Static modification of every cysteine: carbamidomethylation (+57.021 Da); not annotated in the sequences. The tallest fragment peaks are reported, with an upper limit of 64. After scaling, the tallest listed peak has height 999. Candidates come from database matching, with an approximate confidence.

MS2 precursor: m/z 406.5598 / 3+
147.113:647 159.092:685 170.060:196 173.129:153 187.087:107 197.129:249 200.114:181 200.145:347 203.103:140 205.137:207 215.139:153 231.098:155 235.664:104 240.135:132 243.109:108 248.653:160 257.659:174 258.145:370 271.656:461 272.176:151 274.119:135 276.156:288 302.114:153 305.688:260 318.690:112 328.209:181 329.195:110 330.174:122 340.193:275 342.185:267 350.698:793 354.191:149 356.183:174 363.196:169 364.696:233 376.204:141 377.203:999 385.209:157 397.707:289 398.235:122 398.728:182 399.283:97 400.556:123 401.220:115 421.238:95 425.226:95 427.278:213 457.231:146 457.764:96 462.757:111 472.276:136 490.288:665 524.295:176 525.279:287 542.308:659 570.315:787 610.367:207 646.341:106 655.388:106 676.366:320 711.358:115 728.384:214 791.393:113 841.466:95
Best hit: [Carbamyl]-RKVDWLTEK
Confidence in the match: 0.90
Close rivals: none
Modified residues: carbamylation on the N-terminus | Molecular formula: C54H88N16O16 | Calculated mass: 1216.6564 Da | Precursor error: +0.9 ppm | Share of listed intensity explained: 61% | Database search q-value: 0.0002 | Observed mass: 1216.658 Da | Order not fixed by the main ion series: none
Fragment ions:
y3 377.203
imm W 159.092
y4 490.288
b4 542.308
y1 147.113
b4²⁺ 271.656
y2-H2O 258.145
y5 676.366
y2 276.156
b4-NH3 525.279
y8³⁺ 340.193
internal LT-H2O 197.129
b5²⁺ 364.696
b5 728.384
b3 427.278
b3-H2O²⁺ 205.137
b2 328.209
b1 200.114
b4-H2O 524.295
b5-NH3²⁺ 356.183
internal TE 231.098
internal LT 215.139
internal DW 302.114
internal TE-CO 203.103
y4-H2O 472.276
internal DW-CO 274.119
precursor-H2O³⁺ 400.556
y5-NH3²⁺ 330.174
b5-NH3 711.358
internal WLT 401.220
y6 791.393
b7-H2O²⁺ 462.757
a3 399.283
b6²⁺ 421.238
b6 841.466

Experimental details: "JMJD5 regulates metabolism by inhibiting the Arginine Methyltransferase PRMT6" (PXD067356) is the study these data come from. Species in the dataset: Homo sapiens and Mus musculus. Experimental condition: genotype: JMJD5 wild type. The protease used was trypsin. Instrument used: Orbitrap Fusion Lumos. Fragmentation used: HCD.